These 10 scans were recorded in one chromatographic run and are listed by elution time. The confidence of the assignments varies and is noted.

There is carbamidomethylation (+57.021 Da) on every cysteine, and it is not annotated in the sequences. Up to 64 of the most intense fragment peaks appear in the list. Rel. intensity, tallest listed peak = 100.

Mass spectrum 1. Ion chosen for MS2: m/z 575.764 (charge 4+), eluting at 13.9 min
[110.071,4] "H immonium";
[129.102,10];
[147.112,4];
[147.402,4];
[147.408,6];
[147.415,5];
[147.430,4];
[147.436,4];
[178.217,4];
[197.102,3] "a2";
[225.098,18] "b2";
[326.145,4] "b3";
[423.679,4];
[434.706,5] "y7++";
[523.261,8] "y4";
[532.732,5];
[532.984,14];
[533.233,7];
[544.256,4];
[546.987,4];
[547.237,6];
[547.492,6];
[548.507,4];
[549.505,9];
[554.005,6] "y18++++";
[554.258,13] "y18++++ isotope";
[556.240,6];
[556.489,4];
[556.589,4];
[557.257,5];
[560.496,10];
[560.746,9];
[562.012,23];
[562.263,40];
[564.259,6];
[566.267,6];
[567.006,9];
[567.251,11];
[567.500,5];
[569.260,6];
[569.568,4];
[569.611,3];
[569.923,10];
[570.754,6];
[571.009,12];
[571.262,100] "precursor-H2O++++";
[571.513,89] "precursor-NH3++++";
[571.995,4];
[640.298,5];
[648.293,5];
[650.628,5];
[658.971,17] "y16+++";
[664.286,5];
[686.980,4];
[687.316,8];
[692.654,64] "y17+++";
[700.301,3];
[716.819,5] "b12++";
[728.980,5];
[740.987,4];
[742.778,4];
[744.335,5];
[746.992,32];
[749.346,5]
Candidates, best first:
1. SHTGERPHQCIECGKSFNR (prob. 60%)

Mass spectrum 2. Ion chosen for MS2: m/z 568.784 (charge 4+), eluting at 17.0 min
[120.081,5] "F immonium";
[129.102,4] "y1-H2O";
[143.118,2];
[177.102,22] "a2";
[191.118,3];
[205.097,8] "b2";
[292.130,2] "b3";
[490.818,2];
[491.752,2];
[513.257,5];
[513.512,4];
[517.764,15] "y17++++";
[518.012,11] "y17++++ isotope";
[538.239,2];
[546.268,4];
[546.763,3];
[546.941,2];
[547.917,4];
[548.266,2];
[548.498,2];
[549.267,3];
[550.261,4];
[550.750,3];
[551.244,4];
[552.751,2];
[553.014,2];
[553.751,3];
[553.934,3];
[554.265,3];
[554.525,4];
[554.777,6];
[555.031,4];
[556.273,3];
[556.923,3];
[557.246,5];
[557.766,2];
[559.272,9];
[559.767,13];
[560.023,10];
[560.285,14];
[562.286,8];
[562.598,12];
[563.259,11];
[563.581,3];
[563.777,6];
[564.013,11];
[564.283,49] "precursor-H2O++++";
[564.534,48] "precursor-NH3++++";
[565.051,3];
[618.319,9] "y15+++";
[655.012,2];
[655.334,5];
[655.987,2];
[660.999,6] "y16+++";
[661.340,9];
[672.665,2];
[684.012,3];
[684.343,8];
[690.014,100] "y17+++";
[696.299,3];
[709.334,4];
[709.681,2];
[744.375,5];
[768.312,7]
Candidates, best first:
1. GFSQCTHLHIHQRVHTGEK (prob. 60%)

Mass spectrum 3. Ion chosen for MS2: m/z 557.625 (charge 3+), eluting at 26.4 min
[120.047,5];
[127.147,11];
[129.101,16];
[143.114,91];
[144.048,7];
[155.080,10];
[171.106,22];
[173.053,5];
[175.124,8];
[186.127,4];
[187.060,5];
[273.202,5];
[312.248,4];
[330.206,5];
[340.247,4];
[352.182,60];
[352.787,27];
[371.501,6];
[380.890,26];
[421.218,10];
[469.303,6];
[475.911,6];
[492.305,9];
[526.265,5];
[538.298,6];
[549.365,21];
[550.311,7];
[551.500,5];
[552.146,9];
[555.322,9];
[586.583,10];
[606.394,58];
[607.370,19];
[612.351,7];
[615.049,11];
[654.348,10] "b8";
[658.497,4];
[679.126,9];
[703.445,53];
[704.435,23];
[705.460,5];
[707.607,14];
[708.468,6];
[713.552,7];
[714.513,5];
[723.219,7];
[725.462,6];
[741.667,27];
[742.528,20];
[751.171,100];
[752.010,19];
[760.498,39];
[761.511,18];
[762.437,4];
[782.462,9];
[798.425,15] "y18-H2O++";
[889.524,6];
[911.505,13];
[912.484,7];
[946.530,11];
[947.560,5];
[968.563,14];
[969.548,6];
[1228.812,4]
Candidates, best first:
1. GISGKGPGAGEGPGGAFVR (prob. 60%)

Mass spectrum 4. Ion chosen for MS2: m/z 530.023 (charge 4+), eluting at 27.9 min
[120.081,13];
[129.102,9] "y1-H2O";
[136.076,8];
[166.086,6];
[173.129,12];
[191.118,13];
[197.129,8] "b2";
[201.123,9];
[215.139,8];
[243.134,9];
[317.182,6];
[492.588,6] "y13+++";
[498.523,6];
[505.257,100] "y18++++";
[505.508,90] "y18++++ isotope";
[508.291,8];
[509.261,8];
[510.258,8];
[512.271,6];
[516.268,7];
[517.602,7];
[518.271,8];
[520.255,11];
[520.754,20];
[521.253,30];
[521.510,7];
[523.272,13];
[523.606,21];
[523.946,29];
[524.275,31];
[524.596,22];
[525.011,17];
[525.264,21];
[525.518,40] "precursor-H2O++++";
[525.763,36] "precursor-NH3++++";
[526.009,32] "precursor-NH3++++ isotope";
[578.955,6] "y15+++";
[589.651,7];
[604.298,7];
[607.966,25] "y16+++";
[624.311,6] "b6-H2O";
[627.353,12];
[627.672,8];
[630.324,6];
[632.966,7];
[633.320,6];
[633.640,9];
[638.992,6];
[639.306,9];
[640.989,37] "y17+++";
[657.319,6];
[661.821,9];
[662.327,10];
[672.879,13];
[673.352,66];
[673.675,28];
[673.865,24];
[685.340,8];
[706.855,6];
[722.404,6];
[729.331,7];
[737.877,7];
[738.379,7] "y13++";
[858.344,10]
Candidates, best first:
1. VPVSMQGGASTRPRSCLWK (prob. 90%)
Order not fixed by the main ion series: M5-Q6, G7-K19

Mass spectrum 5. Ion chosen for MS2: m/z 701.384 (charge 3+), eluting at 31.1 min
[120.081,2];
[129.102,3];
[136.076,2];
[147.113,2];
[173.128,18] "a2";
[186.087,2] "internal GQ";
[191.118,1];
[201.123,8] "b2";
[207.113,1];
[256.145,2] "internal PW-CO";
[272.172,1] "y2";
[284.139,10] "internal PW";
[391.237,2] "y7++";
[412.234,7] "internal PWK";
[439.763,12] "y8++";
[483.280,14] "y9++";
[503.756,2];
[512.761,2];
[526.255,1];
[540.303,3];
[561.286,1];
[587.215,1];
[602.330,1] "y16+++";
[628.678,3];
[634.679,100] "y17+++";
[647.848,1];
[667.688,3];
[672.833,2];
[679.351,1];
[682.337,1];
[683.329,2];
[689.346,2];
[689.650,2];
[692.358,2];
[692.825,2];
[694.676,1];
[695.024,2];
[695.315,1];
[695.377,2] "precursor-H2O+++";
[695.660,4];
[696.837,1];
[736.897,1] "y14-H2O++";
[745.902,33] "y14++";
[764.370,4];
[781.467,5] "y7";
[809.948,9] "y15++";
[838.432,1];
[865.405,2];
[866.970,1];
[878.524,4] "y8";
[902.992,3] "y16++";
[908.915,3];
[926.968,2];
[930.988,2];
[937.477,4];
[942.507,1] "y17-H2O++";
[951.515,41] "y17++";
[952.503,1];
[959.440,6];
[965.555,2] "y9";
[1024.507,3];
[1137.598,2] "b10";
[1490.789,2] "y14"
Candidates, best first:
1. TVPWKPLAEDSPPGQKVPR (prob. 90%)
Order not fixed by the main ion series: T1-V2, P6-D10, P13-V17, P18-R19

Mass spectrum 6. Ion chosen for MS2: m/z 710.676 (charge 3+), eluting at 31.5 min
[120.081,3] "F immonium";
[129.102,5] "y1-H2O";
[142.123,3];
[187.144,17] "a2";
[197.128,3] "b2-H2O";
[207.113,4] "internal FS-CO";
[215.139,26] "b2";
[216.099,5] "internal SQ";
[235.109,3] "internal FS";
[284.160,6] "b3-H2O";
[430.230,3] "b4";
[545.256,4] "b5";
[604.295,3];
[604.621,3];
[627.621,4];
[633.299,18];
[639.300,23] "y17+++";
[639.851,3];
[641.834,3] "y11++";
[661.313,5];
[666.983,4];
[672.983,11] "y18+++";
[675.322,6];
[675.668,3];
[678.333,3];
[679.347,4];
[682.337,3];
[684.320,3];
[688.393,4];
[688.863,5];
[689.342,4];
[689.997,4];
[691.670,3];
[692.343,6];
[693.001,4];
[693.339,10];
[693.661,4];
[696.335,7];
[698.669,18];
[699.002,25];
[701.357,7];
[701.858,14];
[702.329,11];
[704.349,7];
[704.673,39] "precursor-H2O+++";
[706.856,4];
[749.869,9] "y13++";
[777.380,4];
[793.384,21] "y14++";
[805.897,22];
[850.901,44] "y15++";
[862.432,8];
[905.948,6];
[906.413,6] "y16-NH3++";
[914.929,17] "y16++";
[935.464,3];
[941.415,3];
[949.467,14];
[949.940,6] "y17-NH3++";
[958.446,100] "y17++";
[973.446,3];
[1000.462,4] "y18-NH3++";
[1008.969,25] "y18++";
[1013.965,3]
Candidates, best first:
1. LTSQDSSECFSSLSQGRIK (prob. 90%)
Order not fixed by the main ion series: S7-E8, C9-K19

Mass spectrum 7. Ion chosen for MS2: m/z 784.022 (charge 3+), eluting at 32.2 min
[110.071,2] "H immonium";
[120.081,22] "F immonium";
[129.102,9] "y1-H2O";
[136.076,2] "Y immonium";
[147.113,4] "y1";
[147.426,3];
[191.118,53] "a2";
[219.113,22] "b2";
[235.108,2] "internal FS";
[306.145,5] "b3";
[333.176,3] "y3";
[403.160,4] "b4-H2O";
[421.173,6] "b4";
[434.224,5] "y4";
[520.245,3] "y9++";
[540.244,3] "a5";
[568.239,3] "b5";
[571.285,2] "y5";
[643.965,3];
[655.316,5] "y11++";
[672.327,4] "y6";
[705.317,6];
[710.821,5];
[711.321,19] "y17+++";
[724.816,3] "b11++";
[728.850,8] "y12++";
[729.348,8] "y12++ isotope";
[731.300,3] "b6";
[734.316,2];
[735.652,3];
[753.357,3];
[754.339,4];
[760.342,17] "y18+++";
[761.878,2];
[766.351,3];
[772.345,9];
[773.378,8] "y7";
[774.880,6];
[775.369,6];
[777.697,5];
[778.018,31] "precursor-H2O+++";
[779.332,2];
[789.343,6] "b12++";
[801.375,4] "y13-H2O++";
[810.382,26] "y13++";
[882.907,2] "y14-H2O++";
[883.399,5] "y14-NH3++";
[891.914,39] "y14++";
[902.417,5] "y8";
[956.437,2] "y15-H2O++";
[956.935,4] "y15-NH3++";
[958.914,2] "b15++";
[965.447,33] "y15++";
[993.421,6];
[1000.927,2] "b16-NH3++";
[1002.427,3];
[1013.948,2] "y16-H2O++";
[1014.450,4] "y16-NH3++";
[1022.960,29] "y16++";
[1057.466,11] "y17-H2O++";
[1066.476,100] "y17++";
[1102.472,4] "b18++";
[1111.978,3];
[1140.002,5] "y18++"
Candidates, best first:
1. AFSDFYYFRNHETTHTGEK (prob. 99%)
Order not fixed by the main ion series: R9-N10, G17-E18

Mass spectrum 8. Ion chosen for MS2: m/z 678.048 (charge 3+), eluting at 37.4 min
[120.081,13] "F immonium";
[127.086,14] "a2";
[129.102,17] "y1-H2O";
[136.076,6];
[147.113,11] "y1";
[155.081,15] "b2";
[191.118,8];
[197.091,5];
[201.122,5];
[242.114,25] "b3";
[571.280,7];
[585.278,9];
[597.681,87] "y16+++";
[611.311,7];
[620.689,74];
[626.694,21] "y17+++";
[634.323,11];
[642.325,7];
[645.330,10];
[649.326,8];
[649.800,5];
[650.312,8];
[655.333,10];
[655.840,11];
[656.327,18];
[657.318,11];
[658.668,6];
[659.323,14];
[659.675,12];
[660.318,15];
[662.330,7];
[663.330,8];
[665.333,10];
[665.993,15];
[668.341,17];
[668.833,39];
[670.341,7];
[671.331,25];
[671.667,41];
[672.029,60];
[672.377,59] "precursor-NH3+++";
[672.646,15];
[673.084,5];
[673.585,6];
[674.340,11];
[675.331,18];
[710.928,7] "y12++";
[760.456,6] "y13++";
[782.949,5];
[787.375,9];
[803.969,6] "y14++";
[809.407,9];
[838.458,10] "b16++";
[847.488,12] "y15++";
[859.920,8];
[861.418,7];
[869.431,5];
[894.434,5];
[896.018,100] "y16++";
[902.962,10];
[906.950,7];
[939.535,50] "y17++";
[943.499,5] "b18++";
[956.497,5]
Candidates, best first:
1. GPSPSSVQPRHFLTLAPIK (prob. 90%)
Order not fixed by the main ion series: G1-P2, Q8-A16, P17-I18

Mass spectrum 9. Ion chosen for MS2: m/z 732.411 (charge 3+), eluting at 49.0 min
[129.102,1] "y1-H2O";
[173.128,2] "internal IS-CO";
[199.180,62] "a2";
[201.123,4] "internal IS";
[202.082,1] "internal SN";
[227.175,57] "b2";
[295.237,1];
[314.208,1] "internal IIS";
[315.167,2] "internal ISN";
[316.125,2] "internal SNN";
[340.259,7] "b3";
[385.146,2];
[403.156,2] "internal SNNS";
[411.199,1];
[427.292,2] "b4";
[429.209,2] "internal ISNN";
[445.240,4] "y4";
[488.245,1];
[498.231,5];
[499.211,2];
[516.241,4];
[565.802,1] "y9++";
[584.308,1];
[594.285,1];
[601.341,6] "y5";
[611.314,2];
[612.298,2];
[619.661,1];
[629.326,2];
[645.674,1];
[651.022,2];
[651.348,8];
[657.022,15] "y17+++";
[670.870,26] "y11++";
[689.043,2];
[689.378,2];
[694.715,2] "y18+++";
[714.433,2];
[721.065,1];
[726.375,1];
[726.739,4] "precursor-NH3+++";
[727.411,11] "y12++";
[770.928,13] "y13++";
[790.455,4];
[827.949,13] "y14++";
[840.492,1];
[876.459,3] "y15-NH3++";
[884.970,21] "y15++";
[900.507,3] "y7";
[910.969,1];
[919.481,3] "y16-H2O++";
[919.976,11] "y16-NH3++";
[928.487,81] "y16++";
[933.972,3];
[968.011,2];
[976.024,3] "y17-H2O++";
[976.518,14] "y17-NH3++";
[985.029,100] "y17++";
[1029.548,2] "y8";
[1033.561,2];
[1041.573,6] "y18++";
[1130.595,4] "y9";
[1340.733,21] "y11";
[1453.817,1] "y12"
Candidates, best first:
1. IIISNNSLPITEWIRPNSK (prob. 99%)
Order not fixed by the main ion series: P9-I10, W13-I14, P16-K19

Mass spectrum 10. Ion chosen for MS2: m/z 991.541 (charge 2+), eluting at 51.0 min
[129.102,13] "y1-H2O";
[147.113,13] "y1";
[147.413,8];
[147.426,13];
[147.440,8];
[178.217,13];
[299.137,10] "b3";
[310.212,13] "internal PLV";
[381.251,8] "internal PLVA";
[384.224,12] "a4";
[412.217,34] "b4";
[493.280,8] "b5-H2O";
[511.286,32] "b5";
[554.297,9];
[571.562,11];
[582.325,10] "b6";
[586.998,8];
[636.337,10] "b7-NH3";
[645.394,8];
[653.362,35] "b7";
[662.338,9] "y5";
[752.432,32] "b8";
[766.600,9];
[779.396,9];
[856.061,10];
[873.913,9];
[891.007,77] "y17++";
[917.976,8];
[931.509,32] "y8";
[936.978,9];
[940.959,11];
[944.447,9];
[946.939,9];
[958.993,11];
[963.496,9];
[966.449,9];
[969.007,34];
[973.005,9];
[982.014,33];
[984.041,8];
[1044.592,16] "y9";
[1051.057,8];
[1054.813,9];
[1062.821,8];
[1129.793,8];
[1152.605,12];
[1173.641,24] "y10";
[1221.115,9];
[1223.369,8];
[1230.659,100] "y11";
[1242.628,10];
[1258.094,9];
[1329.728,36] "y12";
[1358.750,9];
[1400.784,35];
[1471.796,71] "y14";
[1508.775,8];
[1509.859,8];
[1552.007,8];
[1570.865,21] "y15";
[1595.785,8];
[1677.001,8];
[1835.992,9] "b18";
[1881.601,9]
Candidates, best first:
1. SNPLVAAVGEIGLVEEKEK (prob. 99%)
Order not fixed by the main ion series: S1-N2, G12-V14, E15-E18

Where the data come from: Sample conditions: run type: standard. These are HCD spectra. Material: synthetic peptides.